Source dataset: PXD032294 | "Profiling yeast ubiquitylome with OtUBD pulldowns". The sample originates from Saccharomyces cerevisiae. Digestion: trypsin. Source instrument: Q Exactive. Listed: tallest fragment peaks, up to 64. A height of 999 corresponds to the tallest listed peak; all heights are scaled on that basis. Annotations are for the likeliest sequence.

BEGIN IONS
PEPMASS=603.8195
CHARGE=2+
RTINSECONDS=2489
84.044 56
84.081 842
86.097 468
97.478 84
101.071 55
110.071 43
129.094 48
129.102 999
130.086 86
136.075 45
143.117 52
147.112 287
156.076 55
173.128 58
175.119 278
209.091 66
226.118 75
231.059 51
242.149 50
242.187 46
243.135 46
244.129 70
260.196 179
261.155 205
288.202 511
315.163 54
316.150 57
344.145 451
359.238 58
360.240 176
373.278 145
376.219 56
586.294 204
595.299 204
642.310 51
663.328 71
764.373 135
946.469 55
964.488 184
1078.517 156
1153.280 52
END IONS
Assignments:
- 147.112: y1+
- 261.155: y2+
- 663.328: y6+
- 764.373: y7+
- 964.488: y9+
- 1078.517: y10+
- 946.469: b9+
- 129.102: y1-H2O+
- 130.086: y1-NH3+
- 244.129: y2-NH3+
- 226.118: b2-NH3+
- 595.299: p-NH3++
- 315.163: internal-NSL
- 316.150: internal-SLD
- 84.081: Imm-K-NH3
- 86.097: Imm-L/I
Proposed peptide: KNSLTSSLDNK
Match probability: 99%
Competing matches: none found
Formula: C49H87N15O20; Backbone bonds with an ion: 6 of 10; From protein: Ribosome biogenesis ATPase RIX7 (RIX7, Q07844); Protein positions: 8-18; Species: Saccharomyces cerevisiae; Measured neutral mass: 1205.624 Da; Residues the ladder does not order: S3-L4, S6-D9